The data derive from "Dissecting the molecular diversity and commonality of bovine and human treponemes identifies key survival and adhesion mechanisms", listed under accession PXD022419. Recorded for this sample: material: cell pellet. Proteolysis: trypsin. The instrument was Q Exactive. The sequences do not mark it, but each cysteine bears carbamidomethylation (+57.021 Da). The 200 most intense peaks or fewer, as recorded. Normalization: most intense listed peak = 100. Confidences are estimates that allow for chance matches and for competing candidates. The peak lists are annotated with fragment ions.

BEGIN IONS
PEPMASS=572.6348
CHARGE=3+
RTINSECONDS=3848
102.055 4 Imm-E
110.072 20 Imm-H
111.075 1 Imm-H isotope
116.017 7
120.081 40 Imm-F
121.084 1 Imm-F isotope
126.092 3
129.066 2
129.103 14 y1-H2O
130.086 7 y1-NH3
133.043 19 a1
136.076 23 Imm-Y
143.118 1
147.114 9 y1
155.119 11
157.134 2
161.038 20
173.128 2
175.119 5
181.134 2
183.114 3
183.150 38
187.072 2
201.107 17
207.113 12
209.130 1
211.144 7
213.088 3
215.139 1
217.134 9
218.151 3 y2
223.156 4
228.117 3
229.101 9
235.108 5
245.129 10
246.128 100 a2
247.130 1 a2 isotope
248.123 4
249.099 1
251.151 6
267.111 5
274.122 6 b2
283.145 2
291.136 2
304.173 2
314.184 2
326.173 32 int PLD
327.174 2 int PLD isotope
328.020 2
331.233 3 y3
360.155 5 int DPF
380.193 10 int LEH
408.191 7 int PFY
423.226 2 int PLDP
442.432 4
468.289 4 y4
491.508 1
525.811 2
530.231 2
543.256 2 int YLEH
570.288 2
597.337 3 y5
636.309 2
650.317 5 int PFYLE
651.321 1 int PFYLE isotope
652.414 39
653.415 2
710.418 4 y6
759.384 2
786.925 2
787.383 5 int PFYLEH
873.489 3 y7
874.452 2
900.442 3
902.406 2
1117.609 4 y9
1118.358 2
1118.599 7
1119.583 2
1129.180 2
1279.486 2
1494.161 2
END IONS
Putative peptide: CIPLDPFYLEHIAK
Probability correct: 0.99
Alternatives: none in contention
Elemental formula: C81H122N18O21S; Calculated mass: 1714.8753 Da; Bonds covered: 9 of 13; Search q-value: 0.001; Residues whose order the peaks leave open: C1-I2, P3-D5, P6-F7